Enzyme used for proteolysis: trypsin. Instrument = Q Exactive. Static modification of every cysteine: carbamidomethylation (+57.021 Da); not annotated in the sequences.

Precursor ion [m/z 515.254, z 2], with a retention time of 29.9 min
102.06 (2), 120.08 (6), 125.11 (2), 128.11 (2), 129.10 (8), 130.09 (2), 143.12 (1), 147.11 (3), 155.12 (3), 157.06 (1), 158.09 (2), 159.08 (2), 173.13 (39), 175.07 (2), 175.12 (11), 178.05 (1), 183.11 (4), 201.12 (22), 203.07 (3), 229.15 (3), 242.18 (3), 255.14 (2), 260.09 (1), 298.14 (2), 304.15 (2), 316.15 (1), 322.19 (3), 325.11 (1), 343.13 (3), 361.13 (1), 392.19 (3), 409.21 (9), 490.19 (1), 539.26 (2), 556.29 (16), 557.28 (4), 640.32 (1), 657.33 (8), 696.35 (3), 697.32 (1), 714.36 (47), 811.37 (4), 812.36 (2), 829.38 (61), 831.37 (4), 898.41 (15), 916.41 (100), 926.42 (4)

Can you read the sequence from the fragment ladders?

Neutral mass 1028.493 Da (precursor m/z 515.254, 2+).

In the y series, reading runs from the C-terminus and begins at water plus a proton (19.018):
y1 175.12: +156.10 = R
y2 322.19: +147.07 = F
y3 409.21: +87.02 = S
y4 556.29: +147.08 = F
y5 657.33: +101.04 = T
y6 714.36: +57.03 = G
y7 829.38: +115.02 = D
y8 916.41: +87.03 = S
Delta (MH+ - last y): 113.09 = L/I

b ions in order from the N-terminus, measured from a proton (1.007):
b2 201.12: +200.11 = tentatively L/I + S, or T + V, order unknown
b3 316.15: +115.03 = D

Matched to ISDGTFSFR, 1028.493 Da calc. These steps cannot tell L from I.

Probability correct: 99%
Fragment annotation: 175.12 is y1 | 322.19 is y2 | 409.21 is y3 | 556.29 is y4 | 657.33 is y5 | 714.36 is y6 | 829.38 is y7 | 916.41 is y8 | 201.12 is b2 | 316.15 is b3 | 158.09 is y1-NH3 | 392.19 is y3-NH3 | 539.26 is y4-NH3 | 696.35 is y6-H2O | 697.32 is y6-NH3 | 811.37 is y7-H2O | 812.36 is y7-NH3 | 898.41 is y8-H2O | 183.11 is b2-H2O | 298.14 is b3-H2O | 173.13 is a2 | 159.08 is internal GT | 175.07 is internal SD-CO | 203.07 is internal SD | 260.09 is internal SDG | 361.13 is internal SDGT | 120.08 is imm. F